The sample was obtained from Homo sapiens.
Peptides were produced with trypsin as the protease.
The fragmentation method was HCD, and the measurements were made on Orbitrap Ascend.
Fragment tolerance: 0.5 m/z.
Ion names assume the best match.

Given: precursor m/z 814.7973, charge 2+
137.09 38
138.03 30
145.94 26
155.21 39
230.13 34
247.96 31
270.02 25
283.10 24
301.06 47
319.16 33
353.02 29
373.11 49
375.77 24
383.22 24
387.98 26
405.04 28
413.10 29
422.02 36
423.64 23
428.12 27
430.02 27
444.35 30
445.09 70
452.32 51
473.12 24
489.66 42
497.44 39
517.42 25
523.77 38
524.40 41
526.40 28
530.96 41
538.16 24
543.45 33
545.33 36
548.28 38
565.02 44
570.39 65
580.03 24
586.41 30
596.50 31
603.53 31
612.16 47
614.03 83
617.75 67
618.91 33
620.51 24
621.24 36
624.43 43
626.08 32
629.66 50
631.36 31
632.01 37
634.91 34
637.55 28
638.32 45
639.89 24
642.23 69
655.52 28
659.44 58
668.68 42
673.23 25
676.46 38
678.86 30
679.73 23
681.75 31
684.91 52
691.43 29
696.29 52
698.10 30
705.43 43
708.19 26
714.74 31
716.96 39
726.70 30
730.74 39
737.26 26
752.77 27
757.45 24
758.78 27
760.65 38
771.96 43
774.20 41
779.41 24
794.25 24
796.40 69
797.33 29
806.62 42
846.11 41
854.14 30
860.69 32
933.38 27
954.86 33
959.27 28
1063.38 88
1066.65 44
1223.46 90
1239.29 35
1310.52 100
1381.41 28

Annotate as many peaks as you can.
155.21  y1 +K[Label:13C(6)15N(2)]
373.11  y3 +SM
444.35  y4 +A
659.44  y6 +SQ
452.32  y8(2+) +ED
1063.38  y9 +C[Carbamidomethyl]
1223.46  y10 +C[Carbamidomethyl]
1310.52  y11 +S
1381.41  y12 +A
691.43  y12(2+)
247.96  b2 +C[Carbamidomethyl]S
319.16  b3 +A
137.09  y1-H2O
301.06  b3-H2O
708.19  b6-H2O
538.16  a5
387.98  y7(2+) or b4-H2O

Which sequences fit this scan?
C[Carbamidomethyl]SASC[Carbamidomethyl]C[Carbamidomethyl]EDSQASMK[Label:13C(6)15N(2)], 99%

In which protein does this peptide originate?
Protein FAM136A (FAM136A, Q96C01), residues 35 to 48.